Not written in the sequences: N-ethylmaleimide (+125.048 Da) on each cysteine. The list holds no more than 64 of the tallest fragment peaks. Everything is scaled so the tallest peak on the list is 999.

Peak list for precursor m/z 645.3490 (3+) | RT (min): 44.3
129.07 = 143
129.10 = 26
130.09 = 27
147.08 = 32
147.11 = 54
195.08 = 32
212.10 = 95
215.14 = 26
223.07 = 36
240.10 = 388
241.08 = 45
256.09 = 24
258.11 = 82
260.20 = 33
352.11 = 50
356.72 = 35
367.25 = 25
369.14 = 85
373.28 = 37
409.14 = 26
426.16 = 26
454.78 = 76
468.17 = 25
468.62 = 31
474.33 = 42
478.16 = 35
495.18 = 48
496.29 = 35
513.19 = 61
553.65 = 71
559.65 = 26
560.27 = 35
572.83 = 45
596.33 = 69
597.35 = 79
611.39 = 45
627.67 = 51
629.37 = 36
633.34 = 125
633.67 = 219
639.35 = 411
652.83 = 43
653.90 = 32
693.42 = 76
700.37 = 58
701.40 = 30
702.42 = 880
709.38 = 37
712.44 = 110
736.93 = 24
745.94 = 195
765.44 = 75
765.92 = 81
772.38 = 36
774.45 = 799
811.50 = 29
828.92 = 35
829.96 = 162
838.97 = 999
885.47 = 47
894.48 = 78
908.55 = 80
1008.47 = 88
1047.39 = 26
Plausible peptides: {"EQEGSPIREPVTHTLLK": "99%"}
Mods: none
Theoretical neutral mass: 1933.0269 Da
Cleavages seen: 14 of 16
Residues whose order the peaks leave open: E1-Q2, R8-E9
Peak identities:
- 129.10: y1-H2O
- 130.09: y1-NH3
- 147.11: y1
- 215.14: int. TL
- 240.10: b2-H2O
- 241.08: b2-NH3
- 258.11: b2
- 260.20: y2
- 356.72: y6²⁺
- 367.25: int. PIR
- 369.14: b3-H2O
- 373.28: y3
- 426.16: b4-H2O
- 454.78: y8²⁺
- 474.33: y4
- 496.29: int. PIRE
- 513.19: b5-H2O
- 559.65: y15³⁺
- 597.35: y10²⁺
- 611.39: y5
- 639.35: parent-H2O³⁺
- 653.90: y11²⁺
- 693.42: y12-H2O²⁺
- 702.42: y12²⁺
- 712.44: y6
- 736.93: y13-H2O²⁺
- 745.94: y13²⁺
- 765.44: y14-H2O²⁺
- 772.38: b14-H2O²⁺
- 774.45: y14²⁺
- 811.50: y7
- 828.92: b15-H2O²⁺
- 829.96: y15-H2O²⁺
- 838.97: y15²⁺
- 885.47: b16-H2O²⁺
- 908.55: y8
- 1008.47: b9-H2O

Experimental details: The study's record names Yarrowia lipolytica and Rhodotorula toruloides. Sample details: strain: IFO0880; material: cells; method: label-free data-dependent acquisition, Orbitrap Fusion Lumos. Digestion enzyme: trypsin. Peptide fragmentation: HCD.